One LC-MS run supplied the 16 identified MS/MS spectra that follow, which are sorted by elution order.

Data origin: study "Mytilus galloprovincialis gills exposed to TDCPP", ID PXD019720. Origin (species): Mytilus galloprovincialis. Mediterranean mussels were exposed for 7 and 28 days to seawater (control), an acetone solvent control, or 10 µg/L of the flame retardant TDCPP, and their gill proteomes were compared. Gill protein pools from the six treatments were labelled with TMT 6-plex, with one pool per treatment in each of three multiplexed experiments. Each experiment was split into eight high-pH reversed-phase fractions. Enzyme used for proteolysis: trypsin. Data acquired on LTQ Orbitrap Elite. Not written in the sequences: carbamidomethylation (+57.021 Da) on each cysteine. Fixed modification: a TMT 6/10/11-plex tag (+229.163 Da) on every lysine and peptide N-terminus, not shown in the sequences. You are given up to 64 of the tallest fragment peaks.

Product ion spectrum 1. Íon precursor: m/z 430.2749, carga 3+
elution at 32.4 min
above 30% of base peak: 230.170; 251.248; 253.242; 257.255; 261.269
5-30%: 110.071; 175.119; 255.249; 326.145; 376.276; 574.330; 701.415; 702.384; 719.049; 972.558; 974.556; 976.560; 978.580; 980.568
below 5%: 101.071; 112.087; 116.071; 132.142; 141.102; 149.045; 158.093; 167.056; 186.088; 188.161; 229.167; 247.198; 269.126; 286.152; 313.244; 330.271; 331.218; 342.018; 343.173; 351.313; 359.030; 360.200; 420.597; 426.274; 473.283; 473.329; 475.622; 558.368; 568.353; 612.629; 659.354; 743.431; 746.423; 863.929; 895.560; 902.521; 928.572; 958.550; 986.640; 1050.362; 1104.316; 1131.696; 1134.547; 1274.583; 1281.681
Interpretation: KQTIGQR - 90%
Modified residues: only the fixed ones
Backbone bonds with an ion: 6 of 6
Measured neutral mass: 1287.803 Da
Fragment matches: 101.071 (Imm-Q); 112.087 (Imm-R-NH3); 158.093 (y1-NH3); 175.119 (y1); 230.170 (cleaved tag); 286.152 (y2-NH3); 343.173 (y3-NH3); 360.200 (y3); 473.283 (y4); 574.330 (y5); 702.384 (y6); 986.640 (b5)

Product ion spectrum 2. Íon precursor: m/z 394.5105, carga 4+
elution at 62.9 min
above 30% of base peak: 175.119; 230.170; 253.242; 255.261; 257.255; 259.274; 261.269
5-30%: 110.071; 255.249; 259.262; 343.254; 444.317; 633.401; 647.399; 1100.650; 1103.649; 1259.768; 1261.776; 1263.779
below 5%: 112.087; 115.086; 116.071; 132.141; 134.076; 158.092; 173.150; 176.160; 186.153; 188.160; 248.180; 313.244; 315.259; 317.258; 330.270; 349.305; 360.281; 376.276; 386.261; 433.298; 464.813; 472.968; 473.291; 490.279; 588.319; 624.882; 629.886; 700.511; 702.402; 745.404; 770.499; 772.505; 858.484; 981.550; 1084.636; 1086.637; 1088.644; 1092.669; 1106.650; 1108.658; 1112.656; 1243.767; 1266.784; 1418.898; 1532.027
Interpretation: LKIDKDR - 90%
Modified residues: only the fixed ones
Backbone bonds with an ion: 4 of 6
Measured neutral mass: 1574.013 Da
Fragment matches: 112.087 (Imm-R-NH3); 158.092 (y1-NH3); 175.119 (y1); 230.170 (cleaved tag); 315.259 (a1); 343.254 (b1); 464.813 (b4++); 647.399 (y3); 700.511 (b2); 745.404 (y4-NH3); 858.484 (y5-NH3)

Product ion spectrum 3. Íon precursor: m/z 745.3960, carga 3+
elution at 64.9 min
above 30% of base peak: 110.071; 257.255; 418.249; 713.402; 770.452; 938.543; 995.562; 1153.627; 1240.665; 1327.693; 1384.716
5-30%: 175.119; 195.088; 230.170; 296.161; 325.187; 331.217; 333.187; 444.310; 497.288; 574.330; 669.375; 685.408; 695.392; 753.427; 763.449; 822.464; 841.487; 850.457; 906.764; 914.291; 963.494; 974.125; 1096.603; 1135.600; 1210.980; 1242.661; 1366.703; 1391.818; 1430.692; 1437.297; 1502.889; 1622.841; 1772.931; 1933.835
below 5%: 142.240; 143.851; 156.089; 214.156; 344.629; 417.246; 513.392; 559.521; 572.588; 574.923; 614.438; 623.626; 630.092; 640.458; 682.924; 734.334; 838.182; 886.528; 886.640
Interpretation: TSPPTHGSSGTGPAPVQISAR - 99%
Modified residues: only the fixed ones
Backbone bonds with an ion: 15 of 20
Measured neutral mass: 2233.166 Da
Fragment matches: 110.071 (Imm-H); 175.119 (y1); 195.088 (HG internal); 230.170 (cleaved tag); 296.161 (PPT internal); 325.187 (PVQ internal); 331.217 (b1); 333.187 (y3); 418.249 (b2); 497.288 (b3-H2O); 574.330 (y5); 685.408 (a5); 695.392 (b5-H2O); 713.402 (b5); 753.427 (y7-NH3); 770.452 (y7); 822.464 (a6); 841.487 (y8); 850.457 (b6); 938.543 (y9); 995.562 (y10); 1096.603 (y11); 1153.627 (y12); 1240.665 (y13); 1327.693 (y14); 1366.703 (y15-H2O); 1384.716 (y15)

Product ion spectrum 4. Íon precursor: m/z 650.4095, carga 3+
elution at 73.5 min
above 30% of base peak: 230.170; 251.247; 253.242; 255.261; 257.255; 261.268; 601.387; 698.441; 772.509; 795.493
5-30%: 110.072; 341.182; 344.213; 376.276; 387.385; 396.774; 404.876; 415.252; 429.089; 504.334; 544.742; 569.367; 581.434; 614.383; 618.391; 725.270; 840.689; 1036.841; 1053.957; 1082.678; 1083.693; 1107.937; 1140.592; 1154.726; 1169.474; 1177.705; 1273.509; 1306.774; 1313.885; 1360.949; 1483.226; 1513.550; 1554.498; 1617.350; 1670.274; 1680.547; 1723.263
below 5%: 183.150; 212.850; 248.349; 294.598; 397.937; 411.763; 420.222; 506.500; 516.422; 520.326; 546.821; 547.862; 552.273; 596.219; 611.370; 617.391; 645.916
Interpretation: NAKPLTAPPPQK - 99%
Modified residues: only the fixed ones
Backbone bonds with an ion: 9 of 11
Measured neutral mass: 1948.207 Da
Fragment matches: 230.170 (cleaved tag); 344.213 (b1); 376.276 (y1); 415.252 (b2); 420.222 (PPPQ internal); 504.334 (y2); 601.387 (y3); 617.391 (b8-H2O++); 698.441 (y4); 772.509 (b3); 795.493 (y5); 1083.693 (b6); 1154.726 (b7); 1177.705 (y9)

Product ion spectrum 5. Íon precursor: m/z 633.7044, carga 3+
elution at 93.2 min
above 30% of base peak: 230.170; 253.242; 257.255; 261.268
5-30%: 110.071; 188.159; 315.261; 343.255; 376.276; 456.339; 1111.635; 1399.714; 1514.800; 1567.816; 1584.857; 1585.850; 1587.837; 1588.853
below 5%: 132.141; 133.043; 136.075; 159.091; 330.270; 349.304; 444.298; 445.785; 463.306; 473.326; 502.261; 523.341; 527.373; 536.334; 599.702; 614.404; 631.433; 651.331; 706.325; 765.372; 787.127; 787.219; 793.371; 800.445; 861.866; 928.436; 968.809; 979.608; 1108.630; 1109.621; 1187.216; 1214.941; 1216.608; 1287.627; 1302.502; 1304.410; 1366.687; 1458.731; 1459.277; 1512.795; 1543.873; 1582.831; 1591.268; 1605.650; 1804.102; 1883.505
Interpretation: ILASKYNCDK - 90%
Modified residues: only the fixed ones
Backbone bonds with an ion: 8 of 9
Measured neutral mass: 1898.091 Da
Fragment matches: 133.043 (Imm-C(cam)); 136.075 (Imm-Y); 230.170 (cleaved tag); 315.261 (a1); 343.255 (b1); 376.276 (y1); 456.339 (b2); 527.373 (b3); 614.404 (b4); 651.331 (y3); 765.372 (y4); 928.436 (y5)

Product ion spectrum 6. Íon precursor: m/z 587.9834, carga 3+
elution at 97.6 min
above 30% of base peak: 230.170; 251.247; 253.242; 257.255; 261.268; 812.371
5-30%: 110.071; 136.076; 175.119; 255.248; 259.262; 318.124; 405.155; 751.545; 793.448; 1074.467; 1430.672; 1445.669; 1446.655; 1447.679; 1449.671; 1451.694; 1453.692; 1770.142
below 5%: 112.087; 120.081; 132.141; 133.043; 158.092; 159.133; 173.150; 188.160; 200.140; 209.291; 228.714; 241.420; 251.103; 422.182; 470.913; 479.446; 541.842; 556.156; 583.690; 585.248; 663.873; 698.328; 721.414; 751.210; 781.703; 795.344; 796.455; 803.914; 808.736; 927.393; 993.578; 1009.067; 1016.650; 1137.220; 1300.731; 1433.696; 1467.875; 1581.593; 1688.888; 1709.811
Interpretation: TKFDNLYSCR - 99%
Modified residues: only the fixed ones
Backbone bonds with an ion: 7 of 9
Measured neutral mass: 1760.928 Da
Fragment matches: 112.087 (Imm-R-NH3); 120.081 (Imm-F); 133.043 (Imm-C(cam)); 136.076 (Imm-Y); 158.092 (y1-NH3); 175.119 (y1); 230.170 (cleaved tag); 318.124 (y2-NH3); 405.155 (y3-NH3); 422.182 (y3); 585.248 (y4); 698.328 (y5); 795.344 (y6-NH3); 812.371 (y6); 927.393 (y7); 1074.467 (y8)

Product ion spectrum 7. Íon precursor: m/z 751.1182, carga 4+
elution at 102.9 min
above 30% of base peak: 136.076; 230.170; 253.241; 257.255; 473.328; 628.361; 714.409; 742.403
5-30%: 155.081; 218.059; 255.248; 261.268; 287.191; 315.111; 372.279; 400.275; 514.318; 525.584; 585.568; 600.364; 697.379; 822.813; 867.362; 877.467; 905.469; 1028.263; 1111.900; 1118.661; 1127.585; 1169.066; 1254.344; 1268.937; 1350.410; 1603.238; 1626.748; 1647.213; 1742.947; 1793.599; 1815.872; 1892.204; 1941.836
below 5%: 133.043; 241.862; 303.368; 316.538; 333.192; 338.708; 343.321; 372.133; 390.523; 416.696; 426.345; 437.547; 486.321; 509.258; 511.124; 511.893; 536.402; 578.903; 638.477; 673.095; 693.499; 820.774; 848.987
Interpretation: GINNNYPGCGTCWCCQKPK - 90%
Modified residues: only the fixed ones
Backbone bonds with an ion: 7 of 18
Measured neutral mass: 3000.444 Da
Fragment matches: 133.043 (Imm-C(cam)); 136.076 (Imm-Y); 155.081 (PG internal); 218.059 (GC internal); 230.170 (cleaved tag); 287.191 (b1); 315.111 (PGC internal); 372.133 (PGCG internal); 372.279 (a2); 400.275 (b2); 473.328 (y2); 486.321 (a3); 514.318 (b3); 600.364 (a4); 628.361 (b4); 714.409 (a5); 742.403 (b5); 877.467 (a6); 905.469 (b6)

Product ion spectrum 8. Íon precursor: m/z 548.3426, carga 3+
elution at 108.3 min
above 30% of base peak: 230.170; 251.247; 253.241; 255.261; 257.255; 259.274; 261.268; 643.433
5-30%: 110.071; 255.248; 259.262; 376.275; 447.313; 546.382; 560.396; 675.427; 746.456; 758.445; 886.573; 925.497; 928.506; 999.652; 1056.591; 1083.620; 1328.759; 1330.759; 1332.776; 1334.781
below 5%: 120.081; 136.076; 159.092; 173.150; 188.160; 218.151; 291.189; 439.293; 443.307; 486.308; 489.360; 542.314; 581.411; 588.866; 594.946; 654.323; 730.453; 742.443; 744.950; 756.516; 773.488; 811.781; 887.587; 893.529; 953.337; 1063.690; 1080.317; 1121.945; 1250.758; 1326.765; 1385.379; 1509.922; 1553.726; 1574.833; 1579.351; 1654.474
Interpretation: KYFADIAK - 90%
Modified residues: only the fixed ones
Backbone bonds with an ion: 7 of 7
Measured neutral mass: 1642.006 Da
Fragment matches: 120.081 (Imm-F); 136.076 (Imm-Y); 230.170 (cleaved tag); 376.275 (y1); 447.313 (y2); 542.314 (b5++); 560.396 (y3); 675.427 (y4); 746.456 (y5); 893.529 (y6); 1056.591 (y7); 1083.620 (b5)
Likely interfering peptide: EKGIIPGIK, charge 3, m/z 548.03; its peaks: 489.360 (y2); 546.382 (y3); 643.433 (y4); 756.516 (y5); 773.488 (b3); 886.573 (b4); 999.652 (b5)

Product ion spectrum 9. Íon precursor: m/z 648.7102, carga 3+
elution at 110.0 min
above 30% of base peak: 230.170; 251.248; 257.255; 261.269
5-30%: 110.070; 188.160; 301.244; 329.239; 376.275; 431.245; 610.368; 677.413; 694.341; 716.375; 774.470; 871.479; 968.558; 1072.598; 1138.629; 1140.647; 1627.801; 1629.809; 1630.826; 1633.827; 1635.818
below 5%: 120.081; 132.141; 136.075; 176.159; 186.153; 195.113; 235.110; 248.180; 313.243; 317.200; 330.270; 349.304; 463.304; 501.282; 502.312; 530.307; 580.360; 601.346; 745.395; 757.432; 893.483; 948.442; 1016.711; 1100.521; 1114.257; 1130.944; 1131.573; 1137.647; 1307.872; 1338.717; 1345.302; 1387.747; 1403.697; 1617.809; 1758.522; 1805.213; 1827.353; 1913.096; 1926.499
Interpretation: SNVADKNFFSK - 90%
Modified residues: only the fixed ones
Backbone bonds with an ion: 10 of 10
Measured neutral mass: 1943.109 Da
Fragment matches: 120.081 (Imm-F); 230.170 (cleaved tag); 317.200 (b1); 376.275 (y1); 431.245 (b2); 463.304 (y2); 502.312 (a3); 530.307 (b3); 601.346 (b4); 610.368 (y3); 716.375 (b5); 757.432 (y4); 871.479 (y5)

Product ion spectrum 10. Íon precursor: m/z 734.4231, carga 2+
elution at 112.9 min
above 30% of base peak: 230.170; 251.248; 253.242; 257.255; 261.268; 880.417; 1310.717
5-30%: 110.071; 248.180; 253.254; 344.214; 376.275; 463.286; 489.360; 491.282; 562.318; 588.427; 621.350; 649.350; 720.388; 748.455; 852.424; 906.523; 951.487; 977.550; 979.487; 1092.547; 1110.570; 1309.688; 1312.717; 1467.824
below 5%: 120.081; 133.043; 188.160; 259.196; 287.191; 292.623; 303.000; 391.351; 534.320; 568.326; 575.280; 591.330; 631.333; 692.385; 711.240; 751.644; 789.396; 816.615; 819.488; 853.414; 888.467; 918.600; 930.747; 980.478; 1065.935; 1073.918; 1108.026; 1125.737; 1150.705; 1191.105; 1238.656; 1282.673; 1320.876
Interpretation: GGFASACVLK - 99%
Modified residues: only the fixed ones
Backbone bonds with an ion: 9 of 9
Measured neutral mass: 1466.832 Da
Fragment matches: 120.081 (Imm-F); 133.043 (Imm-C(cam)); 230.170 (cleaved tag); 259.196 (a1); 287.191 (b1); 344.214 (b2); 376.275 (y1); 463.286 (a3); 489.360 (y2); 491.282 (b3); 534.320 (a4); 562.318 (b4); 588.427 (y3); 591.330 (y9++); 631.333 (b5-H2O); 649.350 (b5); 720.388 (b6); 748.455 (y4); 819.488 (y5); 852.424 (a7); 880.417 (b7); 906.523 (y6); 951.487 (a8); 979.487 (b8)

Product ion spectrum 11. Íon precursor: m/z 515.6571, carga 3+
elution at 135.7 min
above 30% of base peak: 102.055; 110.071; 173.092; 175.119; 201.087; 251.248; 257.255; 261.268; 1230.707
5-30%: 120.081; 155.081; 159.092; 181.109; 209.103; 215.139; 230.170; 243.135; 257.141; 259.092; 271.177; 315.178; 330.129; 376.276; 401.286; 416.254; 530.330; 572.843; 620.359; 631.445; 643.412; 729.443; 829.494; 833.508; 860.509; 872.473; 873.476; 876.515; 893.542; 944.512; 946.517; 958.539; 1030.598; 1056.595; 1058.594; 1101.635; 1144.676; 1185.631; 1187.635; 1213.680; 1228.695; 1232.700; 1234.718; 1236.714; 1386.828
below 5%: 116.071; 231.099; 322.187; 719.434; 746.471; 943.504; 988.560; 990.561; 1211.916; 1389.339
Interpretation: KEWIEILR - 90%
Modified residues: only the fixed ones
Backbone bonds with an ion: 6 of 7
Measured neutral mass: 1543.949 Da
Fragment matches: 102.055 (Imm-E); 159.092 (Imm-W); 175.119 (y1); 230.170 (cleaved tag); 271.177 (y2-NH3); 401.286 (y3); 530.330 (y4); 572.843 (b5++); 643.412 (y5); 829.494 (y6); 958.539 (y7); 1144.676 (b5)

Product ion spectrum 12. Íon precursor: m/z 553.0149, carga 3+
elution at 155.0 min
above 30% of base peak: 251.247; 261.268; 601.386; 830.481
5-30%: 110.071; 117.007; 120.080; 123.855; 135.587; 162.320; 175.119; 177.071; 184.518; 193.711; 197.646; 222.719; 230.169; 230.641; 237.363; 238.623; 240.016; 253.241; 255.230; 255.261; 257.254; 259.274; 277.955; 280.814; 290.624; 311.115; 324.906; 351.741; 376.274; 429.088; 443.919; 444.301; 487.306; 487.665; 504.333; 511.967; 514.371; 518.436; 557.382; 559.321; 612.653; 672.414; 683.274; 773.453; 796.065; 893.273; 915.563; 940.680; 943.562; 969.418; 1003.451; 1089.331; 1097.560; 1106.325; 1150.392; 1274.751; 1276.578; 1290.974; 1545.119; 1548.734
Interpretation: TLIDTGLLPQK - 99%
Modified residues: only the fixed ones
Backbone bonds with an ion: 9 of 10
Measured neutral mass: 1656.023 Da
Fragment matches: 230.169 (cleaved tag); 376.274 (y1); 444.301 (b2); 487.306 (y2-NH3); 504.333 (y2); 557.382 (b3); 601.386 (y3); 672.414 (b4); 773.453 (b5); 830.481 (b6); 915.563 (a7); 943.562 (b7)

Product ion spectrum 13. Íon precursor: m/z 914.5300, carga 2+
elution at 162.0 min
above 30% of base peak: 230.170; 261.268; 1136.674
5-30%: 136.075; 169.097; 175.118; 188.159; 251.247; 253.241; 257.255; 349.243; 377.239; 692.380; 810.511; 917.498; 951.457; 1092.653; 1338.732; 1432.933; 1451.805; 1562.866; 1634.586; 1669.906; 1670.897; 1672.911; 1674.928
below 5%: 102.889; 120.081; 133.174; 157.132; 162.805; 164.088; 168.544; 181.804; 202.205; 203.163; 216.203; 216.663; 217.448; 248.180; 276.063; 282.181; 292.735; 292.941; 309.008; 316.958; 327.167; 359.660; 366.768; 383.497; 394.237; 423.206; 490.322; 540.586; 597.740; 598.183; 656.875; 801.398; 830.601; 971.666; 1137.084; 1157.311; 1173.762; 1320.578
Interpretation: FISDPQTPALLIQR - 90%
Modified residues: only the fixed ones
Backbone bonds with an ion: 6 of 13
Measured neutral mass: 1827.045 Da
Fragment matches: 120.081 (Imm-F); 175.118 (y1); 230.170 (cleaved tag); 282.181 (PAL internal); 327.167 (PQT internal); 349.243 (a1); 377.239 (b1); 490.322 (b2); 692.380 (b4); 810.511 (y7); 917.498 (b6); 1136.674 (y10); 1338.732 (y12); 1451.805 (y13)

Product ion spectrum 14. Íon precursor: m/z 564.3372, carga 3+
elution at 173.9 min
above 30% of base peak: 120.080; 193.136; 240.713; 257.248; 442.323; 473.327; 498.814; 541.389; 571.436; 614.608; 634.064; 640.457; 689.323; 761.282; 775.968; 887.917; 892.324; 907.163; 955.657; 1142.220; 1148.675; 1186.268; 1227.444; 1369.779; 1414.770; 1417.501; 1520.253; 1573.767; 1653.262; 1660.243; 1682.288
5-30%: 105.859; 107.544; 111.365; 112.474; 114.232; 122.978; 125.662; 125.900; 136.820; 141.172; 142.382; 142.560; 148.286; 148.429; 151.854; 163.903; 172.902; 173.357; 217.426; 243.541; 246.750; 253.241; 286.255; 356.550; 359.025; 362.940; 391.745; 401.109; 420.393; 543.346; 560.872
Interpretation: VLVVFADNMPK - 90%
Modified residues: only the fixed ones
Backbone bonds with an ion: 4 of 10
Measured neutral mass: 1689.990 Da
Fragment matches: 120.080 (Imm-F); 442.323 (b2); 473.327 (y2); 541.389 (b3); 640.457 (b4)

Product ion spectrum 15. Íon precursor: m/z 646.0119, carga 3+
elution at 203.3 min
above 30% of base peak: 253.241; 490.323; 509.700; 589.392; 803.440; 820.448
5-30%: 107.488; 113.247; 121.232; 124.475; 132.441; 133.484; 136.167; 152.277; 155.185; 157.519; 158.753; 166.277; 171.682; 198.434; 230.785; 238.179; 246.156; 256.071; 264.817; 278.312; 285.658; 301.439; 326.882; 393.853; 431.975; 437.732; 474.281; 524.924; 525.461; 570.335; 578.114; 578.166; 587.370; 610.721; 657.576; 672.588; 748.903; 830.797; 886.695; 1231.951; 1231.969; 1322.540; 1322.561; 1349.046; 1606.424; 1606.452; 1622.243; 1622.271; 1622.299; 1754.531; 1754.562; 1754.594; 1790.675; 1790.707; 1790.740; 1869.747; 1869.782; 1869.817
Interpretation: LFVPGSDGMSEIWLR - 90%
Modified residues: only the fixed ones
Backbone bonds with an ion: 5 of 14
Measured neutral mass: 1935.014 Da
Fragment matches: 474.281 (y3); 490.323 (b2); 570.335 (y4-NH3); 587.370 (y4); 589.392 (b3); 803.440 (y6)

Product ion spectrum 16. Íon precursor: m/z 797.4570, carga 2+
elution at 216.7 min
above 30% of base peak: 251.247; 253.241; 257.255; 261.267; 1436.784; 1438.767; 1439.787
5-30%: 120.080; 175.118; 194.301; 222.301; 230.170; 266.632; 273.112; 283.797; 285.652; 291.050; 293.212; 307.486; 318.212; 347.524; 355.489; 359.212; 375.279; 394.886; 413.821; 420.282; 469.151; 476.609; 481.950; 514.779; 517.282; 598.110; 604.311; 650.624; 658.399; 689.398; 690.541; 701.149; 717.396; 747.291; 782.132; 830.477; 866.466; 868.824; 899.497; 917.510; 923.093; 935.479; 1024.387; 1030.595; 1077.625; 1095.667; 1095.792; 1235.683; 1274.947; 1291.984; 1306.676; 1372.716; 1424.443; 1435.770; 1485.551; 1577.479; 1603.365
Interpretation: EASSLLSLLFER - 99%
Modified residues: only the fixed ones
Backbone bonds with an ion: 8 of 11
Measured neutral mass: 1592.899 Da
Fragment matches: 120.080 (Imm-F); 175.118 (y1); 230.170 (cleaved tag); 359.212 (b1); 517.282 (b3); 604.311 (b4); 689.398 (a5); 717.396 (b5); 830.477 (b6); 899.497 (b7-H2O); 917.510 (b7); 1030.595 (b8); 1077.625 (y9)